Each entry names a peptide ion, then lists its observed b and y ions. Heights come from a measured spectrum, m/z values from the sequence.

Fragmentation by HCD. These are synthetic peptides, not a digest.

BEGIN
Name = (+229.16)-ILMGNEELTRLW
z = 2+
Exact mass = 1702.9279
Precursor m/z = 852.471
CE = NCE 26
mass/charge;Abundance %;annotation
1361.688;100;y11
750.426;86;b11²⁺
693.884;77;b10²⁺
343.254;73;b1
1248.604;66;y10
456.338;61;b2
1117.564;55;y9
1016.528;47;b7
587.379;33;b3
817.457;33;y6
887.486;33;b6
688.414;20;y5
1129.612;19;b8
758.443;12;b5
1060.542;11;y8
318.181;10;y2
946.499;10;y7
1230.660;10;b9
644.400;7;b4
205.097;6;y1
END

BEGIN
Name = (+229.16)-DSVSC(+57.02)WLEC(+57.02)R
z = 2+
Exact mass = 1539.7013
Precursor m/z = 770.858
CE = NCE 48
mass/charge;Abundance %;annotation
432.229;100;b2
345.197;99;b1
335.150;95;y2
175.119;76;y1
531.298;63;b3
618.330;57;b4
778.360;37;b5
464.192;9;y3
577.276;6;y4
964.440;5;b6
763.356;4;y5
1196.519;4;y9
923.386;2;y6
1010.418;2;y7
END

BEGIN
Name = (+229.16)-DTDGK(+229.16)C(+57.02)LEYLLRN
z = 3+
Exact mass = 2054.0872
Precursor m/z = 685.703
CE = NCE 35
mass/charge;Abundance %;annotation
747.919;100;y10²⁺
689.358;88;b8²⁺
561.272;79;b3
345.197;55;b1
770.890;48;b9²⁺
827.432;35;b10²⁺
855.956;29;y12²⁺
678.393;28;y5
488.279;15;b5²⁺
568.295;14;b6²⁺
133.061;11;y1
624.837;11;b7²⁺
920.520;10;y7
883.974;9;b11²⁺
807.436;8;y6
289.162;6;y2
402.246;6;y3
446.245;5;b2
END

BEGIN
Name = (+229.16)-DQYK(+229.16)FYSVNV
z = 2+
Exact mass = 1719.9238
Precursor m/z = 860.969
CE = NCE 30
mass/charge;Abundance %;annotation
695.874;100;b7²⁺
802.430;81;b9²⁺
745.408;69;b8²⁺
652.358;61;b6²⁺
345.197;32;b1
570.826;30;b5²⁺
232.129;13;y2
473.256;10;b2
636.319;6;b3
1376.741;5;y9
993.577;4;b4
1085.619;4;y7
1303.709;4;b6
1140.645;3;b5
1248.683;3;y8
331.198;2;y3
1390.741;2;b7
1489.809;1;b8
END

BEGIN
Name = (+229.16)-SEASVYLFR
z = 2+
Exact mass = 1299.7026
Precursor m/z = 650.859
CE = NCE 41
mass/charge;Abundance %;annotation
604.314;100;b4
703.382;88;b5
175.119;78;y1
866.446;47;b6
517.282;30;b3
446.245;28;b2
855.472;22;y7
317.202;15;b1
322.187;13;y2
598.335;10;y4
435.271;9;y3
784.435;8;y6
979.530;7;b7
984.515;7;y8
697.403;5;y5
428.240;3;y7²⁺
END

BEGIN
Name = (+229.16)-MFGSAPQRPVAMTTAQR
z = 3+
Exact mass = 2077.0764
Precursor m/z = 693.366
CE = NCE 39
mass/charge;Abundance %;annotation
974.509;100;y9
723.370;85;b5
175.119;81;y1
652.333;53;b4
552.795;51;b8²⁺
859.444;49;y16²⁺
778.388;43;y7
361.211;41;b1
686.374;26;b11²⁺
952.490;24;b16²⁺
751.894;22;b12²⁺
785.910;22;y15²⁺
852.942;19;b14²⁺
678.364;16;y12²⁺
508.279;15;b2
888.460;15;b15²⁺
707.350;14;y6
877.456;14;y8
948.481;14;b7
565.301;12;b3
802.418;11;b13²⁺
757.399;9;y14²⁺
576.310;8;y5
END

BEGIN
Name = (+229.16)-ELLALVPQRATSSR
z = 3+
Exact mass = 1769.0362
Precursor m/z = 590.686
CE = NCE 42
mass/charge;Abundance %;annotation
656.418;100;b4
585.381;51;b3
175.119;45;y1
359.213;41;b1
472.297;40;b2
769.502;35;b5
451.744;19;y8²⁺
521.268;18;y5
706.423;12;y13²⁺
649.881;9;y12²⁺
450.231;7;y4
593.339;7;y11²⁺
262.151;5;y2
349.183;5;y3
501.278;5;y9²⁺
902.480;5;y8
339.188;4;y6²⁺
798.470;4;b13²⁺
557.820;3;y10²⁺
625.395;2;b9²⁺
1185.670;2;y11
403.217;1;y7²⁺
END

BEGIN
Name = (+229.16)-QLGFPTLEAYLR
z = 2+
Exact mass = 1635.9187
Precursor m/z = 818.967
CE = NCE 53
mass/charge;Abundance %;annotation
358.229;100;b1
175.119;61;y1
528.334;57;b3
675.403;34;b4
471.313;25;b2
522.303;14;y4
288.203;9;y2
873.503;5;b6
451.266;4;y3
651.346;1;y5
764.430;1;y6
772.456;1;b5
962.531;1;y8
END

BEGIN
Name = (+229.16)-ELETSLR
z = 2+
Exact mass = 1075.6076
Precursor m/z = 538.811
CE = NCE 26
mass/charge;Abundance %;annotation
601.339;100;b3
476.283;87;y4
175.119;80;y1
789.419;68;b5
902.503;63;b6
359.213;34;b1
718.409;30;y6
605.325;10;y5
702.387;9;b4
END

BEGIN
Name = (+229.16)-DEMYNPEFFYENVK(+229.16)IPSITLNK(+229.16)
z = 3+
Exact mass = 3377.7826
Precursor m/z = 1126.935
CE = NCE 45
mass/charge;Abundance %;annotation
474.240;100;b2
345.197;66;b1
605.280;62;b3
882.386;49;b5
376.276;37;y1
768.344;31;b4
490.319;25;y2
1001.619;19;y7
704.450;12;y4
603.403;11;y3
1108.482;11;b7
1255.550;4;b8
817.534;3;y5
904.567;2;y6
979.439;2;b6
1114.703;2;y8
1402.619;2;b9
1133.051;1;b14²⁺
END

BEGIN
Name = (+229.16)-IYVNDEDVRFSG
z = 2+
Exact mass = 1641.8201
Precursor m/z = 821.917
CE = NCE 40
mass/charge;Abundance %;annotation
565.309;100;y5
343.254;45;b1
506.318;35;b2
1078.525;17;b7
605.386;14;b3
809.379;14;y7
834.456;14;b5
466.241;9;y4
310.140;7;y3
1300.580;7;y11
719.429;6;b4
680.336;5;y6
163.071;4;y2
963.498;3;b6
1038.449;3;y9
924.406;2;y8
1137.517;2;y10
667.351;1;b9²⁺
1177.594;1;b8
END

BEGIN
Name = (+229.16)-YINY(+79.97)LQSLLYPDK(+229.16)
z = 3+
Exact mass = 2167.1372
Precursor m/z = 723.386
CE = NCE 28
mass/charge;Abundance %;annotation
588.355;100;y3
751.419;45;y4
294.681;21;y3²⁺
376.276;19;y1
376.213;17;y4²⁺
864.503;15;y5
976.474;13;b5
863.390;11;b4
1417.733;7;b9
491.303;6;y2
1104.533;6;b6
1191.565;5;b7
1304.649;5;b8
506.318;2;b2
1064.619;2;y7
END

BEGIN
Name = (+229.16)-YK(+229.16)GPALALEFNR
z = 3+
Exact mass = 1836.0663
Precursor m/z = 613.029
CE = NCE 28
mass/charge;Abundance %;annotation
701.429;100;b9²⁺
580.366;98;b7²⁺
544.847;82;b6²⁺
636.908;63;b8²⁺
175.119;53;y1
436.230;51;y3
488.305;50;b5²⁺
404.260;39;b3²⁺
375.749;38;b2²⁺
722.927;23;y11²⁺
749.394;23;y6
393.234;20;b1
678.357;15;y5
774.963;15;b10²⁺
565.273;12;y4
862.478;11;y7
1030.568;8;y9
1087.589;7;y10
289.162;5;y2
END